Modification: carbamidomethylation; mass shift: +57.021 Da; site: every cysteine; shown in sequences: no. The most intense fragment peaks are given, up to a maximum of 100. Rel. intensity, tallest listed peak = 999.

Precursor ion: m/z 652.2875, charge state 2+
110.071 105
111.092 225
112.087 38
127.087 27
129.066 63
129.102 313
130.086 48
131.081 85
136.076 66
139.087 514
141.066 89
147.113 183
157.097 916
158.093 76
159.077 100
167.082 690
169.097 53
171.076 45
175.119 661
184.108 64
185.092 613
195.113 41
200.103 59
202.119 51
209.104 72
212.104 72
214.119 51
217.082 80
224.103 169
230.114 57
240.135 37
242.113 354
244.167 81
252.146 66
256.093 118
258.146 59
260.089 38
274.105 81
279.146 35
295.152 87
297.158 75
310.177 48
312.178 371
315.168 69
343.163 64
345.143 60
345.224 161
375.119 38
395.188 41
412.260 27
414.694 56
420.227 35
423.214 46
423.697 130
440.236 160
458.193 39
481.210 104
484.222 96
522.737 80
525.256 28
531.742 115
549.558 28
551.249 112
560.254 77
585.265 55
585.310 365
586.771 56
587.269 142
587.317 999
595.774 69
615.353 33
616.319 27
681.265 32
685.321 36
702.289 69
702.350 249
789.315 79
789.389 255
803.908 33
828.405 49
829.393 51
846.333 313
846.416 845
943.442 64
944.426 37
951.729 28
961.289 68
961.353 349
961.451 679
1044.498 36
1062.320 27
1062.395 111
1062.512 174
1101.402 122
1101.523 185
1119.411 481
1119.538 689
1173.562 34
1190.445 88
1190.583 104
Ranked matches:
1) (+42.01)-AAGTDGSDFQHR: 99%
Elemental formula: C53H78N18O21
Precursor mass error: +1.2 ppm
Intensity explained: 38%
Backbone bonds with an ion: 9 of 11
Source protein: Protein jagunal homolog 1 (JAGN1, Q8N5M9)
Residues: 9-20
Protein's organism: Homo sapiens
Matched peaks: immonium H (110.071); immonium R-NH3 (112.087); a(2) (157.097); y(1)-NH3 (158.093); b(2)-H2O (167.082); y(1) (175.119); b(2) (185.092); internal-AGT-H2O (212.104); a(3) (214.119); b(3)-H2O (224.103); internal-AGT (230.114); b(3) (242.113); internal-GTD-H2O (256.093); internal-DGS (260.089); internal-GTD (274.105); y(2)-NH3 (295.152); y(2) (312.178); a(4) (315.168); b(4) (343.163); internal-AGTD (345.143); y(6) 2+ (395.188); y(7)-H2O 2+ (414.694); y(3)-NH3 (423.214); y(7) 2+ (423.697); y(3) (440.236); b(5) (458.193); y(8) 2+ (481.210); y(9)-H2O 2+ (522.737); y(9) 2+ (531.742); y(10)-H2O 2+ (551.249); y(10) 2+ (560.254); y(11) 2+ (595.774); b(9)-H2O (846.333)

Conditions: Material from Homo sapiens was analysed. Recorded for this sample: clinical group: histologically normal; time: adult; material: adrenal gland; extract: SDS-PAGE gel protein fractionation; method: gel fractionation, LTQ Orbitrap Elite; fraction: 21. Proteins were proteolysed with trypsin. Fragmentation mode: HCD.